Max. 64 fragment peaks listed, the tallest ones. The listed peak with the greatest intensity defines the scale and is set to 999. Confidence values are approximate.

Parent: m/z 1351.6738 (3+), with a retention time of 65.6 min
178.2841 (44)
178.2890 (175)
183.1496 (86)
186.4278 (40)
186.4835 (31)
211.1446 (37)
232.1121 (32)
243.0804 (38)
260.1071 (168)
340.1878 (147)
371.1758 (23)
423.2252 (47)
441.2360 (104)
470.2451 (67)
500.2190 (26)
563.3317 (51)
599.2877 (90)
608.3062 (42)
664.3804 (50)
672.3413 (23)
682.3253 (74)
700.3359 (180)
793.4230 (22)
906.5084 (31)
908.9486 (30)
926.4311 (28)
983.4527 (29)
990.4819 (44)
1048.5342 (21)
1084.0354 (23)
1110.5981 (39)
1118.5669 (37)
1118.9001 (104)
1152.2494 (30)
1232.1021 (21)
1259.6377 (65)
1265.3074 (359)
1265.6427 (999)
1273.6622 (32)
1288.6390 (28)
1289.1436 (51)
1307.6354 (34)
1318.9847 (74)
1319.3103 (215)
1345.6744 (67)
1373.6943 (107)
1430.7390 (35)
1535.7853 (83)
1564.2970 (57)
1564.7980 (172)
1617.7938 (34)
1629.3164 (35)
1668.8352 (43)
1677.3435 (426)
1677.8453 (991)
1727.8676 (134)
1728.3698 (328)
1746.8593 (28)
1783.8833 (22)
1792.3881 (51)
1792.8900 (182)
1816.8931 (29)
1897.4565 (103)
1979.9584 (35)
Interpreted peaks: 232.1121 a2+, 260.1071 b2+, 340.1878 internal PIE, 371.1758 internal C[Carbamidomethyl]PI, 441.2360 internal PIET, 470.2451 b4+, 500.2190 internal C[Carbamidomethyl]PIE, 563.3317 y4+, 599.2877 b5+, 608.3062 internal PEGPNI, 664.3804 y5+, 672.3413 a6+, 682.3253 b6-H2O+, 700.3359 b6+, 793.4230 y6+, 906.5084 y7+, 908.9486 y15++, 926.4311 b8+, 983.4527 b9+, 990.4819 y16++, 1110.5981 y9+, 1232.1021 y21++, 1265.3074 y34+++, 1265.6427 y34+++ isotope, 1273.6622 y10+, 1288.6390 y22++, 1289.1436 y22++ isotope, 1307.6354 b12+, 1345.6744 parent-H2O+++, 1373.6943 y24++, 1535.7853 y27++, 1564.2970 y28++, 1564.7980 y28++ isotope, 1617.7938 y13+, 1668.8352 y30-NH3++, 1677.3435 y30++, 1677.8453 y30++ isotope, 1727.8676 y31++, 1728.3698 y31++ isotope, 1783.8833 y32-NH3++, 1792.3881 y32++, 1792.8900 y32++ isotope, 1816.8931 y15+, 1897.4565 y34++, 1979.9584 y16+
Candidate peptides:
* VC[Carbamidomethyl]PIETPEGPNIGLIN[Ammonia-loss]SLSVYAQTNEYGFLETPYRK	70%
* something else	30%

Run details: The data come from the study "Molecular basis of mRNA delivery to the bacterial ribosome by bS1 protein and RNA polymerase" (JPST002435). Species: Escherichia coli. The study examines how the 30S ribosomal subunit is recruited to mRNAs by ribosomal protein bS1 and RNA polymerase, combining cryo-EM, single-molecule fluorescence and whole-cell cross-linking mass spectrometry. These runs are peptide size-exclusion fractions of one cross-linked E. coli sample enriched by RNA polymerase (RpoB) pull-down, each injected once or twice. The sample: fraction: peptide SEC fraction 5. Digestion enzyme: trypsin. Fragmentation: HCD; instrument: Orbitrap Fusion Lumos.